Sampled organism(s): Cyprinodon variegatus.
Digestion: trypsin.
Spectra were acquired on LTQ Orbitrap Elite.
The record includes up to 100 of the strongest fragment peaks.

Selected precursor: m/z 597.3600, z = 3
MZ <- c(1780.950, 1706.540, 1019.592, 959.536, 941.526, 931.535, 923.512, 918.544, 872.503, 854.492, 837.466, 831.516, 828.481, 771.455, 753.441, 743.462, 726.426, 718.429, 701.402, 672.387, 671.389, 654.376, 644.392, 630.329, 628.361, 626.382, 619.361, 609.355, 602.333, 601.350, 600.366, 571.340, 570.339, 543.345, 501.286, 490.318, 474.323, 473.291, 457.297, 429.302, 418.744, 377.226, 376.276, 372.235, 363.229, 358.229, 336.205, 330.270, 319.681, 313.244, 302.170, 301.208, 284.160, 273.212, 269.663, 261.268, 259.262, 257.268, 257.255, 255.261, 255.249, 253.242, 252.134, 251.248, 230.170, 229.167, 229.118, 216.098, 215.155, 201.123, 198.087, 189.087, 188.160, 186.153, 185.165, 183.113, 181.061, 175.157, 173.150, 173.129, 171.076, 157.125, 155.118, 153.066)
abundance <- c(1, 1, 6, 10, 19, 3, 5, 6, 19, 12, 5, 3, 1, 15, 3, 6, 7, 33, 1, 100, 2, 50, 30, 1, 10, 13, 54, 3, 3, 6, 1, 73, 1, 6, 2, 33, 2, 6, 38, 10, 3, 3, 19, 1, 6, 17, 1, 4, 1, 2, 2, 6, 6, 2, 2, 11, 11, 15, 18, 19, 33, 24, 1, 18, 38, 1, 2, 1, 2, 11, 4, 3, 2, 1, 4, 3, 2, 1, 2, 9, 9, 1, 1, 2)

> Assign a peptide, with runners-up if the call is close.
- (tmt)-AGVNTVTSLVENK(tmt) (90%)

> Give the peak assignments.
171.076 int TS-H2O, 173.129 int TV-CO, 183.113 int TV-H2O, 189.087 int TS, 198.087 int NT-H2O, 201.123 int TV, 216.098 int NT, 229.118 int VE, 230.170 tag ion, 273.212 a1, 284.160 int TVT-H2O, 301.208 b1, 302.170 int TVT, 358.229 b2, 376.276 y1, 429.302 a3, 457.297 b3, 473.291 y2-NH3, 490.318 y2, 543.345 a4, 571.340 b4, 601.350 y3-H2O, 602.333 y3-NH3, 619.361 y3, 644.392 a5, 654.376 b5-H2O, 672.387 b5, 701.402 y4-NH3, 718.429 y4, 743.462 a6, 753.441 b6-H2O, 771.455 b6, 831.516 y5, 854.492 b7-H2O, 872.503 b7, 918.544 y6, 931.535 a8, 941.526 b8-H2O, 959.536 b8, 1019.592 y7

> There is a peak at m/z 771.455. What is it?
Identity of m/z 771.455: b6 - the first 6 residues (AGVNTV), charge 1+.

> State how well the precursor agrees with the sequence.
We calculate m/z 597.3523, so the error is +12.9 ppm.

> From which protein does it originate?
60S ribosomal protein L7a (A0A3Q2E8Q3), residues 146 to 158.